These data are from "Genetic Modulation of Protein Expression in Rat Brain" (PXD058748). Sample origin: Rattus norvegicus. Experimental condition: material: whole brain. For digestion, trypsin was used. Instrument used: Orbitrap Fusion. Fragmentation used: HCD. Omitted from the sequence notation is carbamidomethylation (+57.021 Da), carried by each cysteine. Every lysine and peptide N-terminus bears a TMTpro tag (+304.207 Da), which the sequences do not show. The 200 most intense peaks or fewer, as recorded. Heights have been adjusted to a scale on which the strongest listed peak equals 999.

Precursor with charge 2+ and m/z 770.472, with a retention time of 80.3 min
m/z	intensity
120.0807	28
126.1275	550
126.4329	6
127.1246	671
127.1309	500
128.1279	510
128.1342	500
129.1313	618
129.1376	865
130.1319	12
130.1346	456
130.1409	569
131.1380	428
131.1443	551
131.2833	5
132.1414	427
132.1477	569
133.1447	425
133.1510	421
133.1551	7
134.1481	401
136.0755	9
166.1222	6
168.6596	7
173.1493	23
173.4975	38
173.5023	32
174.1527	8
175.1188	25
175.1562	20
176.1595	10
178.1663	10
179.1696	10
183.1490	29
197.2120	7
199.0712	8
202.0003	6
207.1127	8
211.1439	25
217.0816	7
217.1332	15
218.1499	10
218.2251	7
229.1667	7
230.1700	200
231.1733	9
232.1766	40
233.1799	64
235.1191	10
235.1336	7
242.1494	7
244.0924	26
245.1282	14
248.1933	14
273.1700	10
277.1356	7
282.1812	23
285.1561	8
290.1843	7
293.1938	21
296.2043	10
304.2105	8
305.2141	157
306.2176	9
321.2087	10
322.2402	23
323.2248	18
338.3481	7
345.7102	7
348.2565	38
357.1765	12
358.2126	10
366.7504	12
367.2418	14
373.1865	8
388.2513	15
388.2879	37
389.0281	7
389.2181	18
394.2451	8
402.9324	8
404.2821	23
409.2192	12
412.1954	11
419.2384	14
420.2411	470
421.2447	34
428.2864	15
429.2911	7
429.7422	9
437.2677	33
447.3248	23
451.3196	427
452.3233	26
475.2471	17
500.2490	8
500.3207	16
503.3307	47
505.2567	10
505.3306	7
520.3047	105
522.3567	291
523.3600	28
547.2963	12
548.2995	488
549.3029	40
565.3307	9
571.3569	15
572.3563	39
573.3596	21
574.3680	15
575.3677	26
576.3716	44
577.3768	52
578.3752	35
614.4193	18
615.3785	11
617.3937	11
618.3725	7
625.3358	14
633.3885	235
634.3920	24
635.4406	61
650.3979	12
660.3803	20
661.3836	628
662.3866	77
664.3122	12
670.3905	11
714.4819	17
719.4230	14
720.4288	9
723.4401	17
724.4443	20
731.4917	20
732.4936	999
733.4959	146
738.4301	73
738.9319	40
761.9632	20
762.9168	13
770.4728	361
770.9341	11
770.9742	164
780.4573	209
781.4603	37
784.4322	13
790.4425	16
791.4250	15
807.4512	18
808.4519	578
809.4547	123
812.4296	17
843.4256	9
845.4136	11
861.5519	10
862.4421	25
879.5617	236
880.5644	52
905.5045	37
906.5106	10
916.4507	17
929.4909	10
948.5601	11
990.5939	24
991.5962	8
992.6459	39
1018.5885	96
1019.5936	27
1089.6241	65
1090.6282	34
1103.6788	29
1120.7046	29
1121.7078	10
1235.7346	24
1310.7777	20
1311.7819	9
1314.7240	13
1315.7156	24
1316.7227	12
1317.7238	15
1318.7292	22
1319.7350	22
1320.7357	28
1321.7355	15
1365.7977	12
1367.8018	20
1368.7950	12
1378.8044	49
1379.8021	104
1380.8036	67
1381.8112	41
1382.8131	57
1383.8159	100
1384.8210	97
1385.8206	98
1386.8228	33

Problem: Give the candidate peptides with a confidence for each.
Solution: DQLFPLAK, probability 99%

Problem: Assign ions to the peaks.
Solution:
y4: 732.49
reporter ion: 129.14
reporter ion: 127.12
b3: 661.38
reporter ion: 129.13
b4: 808.45
reporter ion: 130.14
reporter ion: 132.15
reporter ion: 131.14
reporter ion: 126.13
reporter ion: 128.13
reporter ion: 128.13
reporter ion: 127.13
b2: 548.30
b1: 420.24
reporter ion: 130.13
reporter ion: 131.14
reporter ion: 132.14
y1: 451.32
reporter ion: 133.14
reporter ion: 133.15
reporter ion: 134.15
precursor++: 770.47
y2: 522.36
y5: 879.56
a3: 633.39
a4: 780.46
precursor++ isotope: 770.97
whole tag: 305.21
y4 isotope: 733.50
b4 isotope: 809.45
a2: 520.30
b6: 1018.59
b3 isotope: 662.39
b7: 1089.62
y3: 635.44
y5 isotope: 880.56
b2 isotope: 549.30
y6: 992.65
a4 isotope: 781.46
b5: 905.50
b7 isotope: 1090.63
b1 isotope: 421.24
internal PL-CO: 183.15
y7-NH3: 1103.68
y7: 1120.70
imm(F): 120.08
y2 isotope: 523.36
b6 isotope: 1019.59
y1 isotope: 452.32
internal PL: 211.14
a3 isotope: 634.39
a6: 990.59
internal PLA: 282.18
precursor-NH3++: 761.96
internal QLF: 389.22
y4-H2O: 714.48
b4-H2O: 790.44
b4-NH3: 791.43
internal FP-CO: 217.13
internal FP: 245.13
y4++: 366.75
reporter ion: 130.13
y7 isotope: 1121.71
b5 isotope: 906.51
internal LFP: 358.21
whole tag isotope: 306.22
a6 isotope: 991.60
reporter ion: 133.16
y2-NH3: 505.33
internal QL: 242.15

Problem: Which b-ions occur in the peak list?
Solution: b1, b2, b3, b4, b5, b6 and b7.

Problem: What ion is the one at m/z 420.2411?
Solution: m/z 420.2411 represents b1, namely the first residue (D), charge 1+.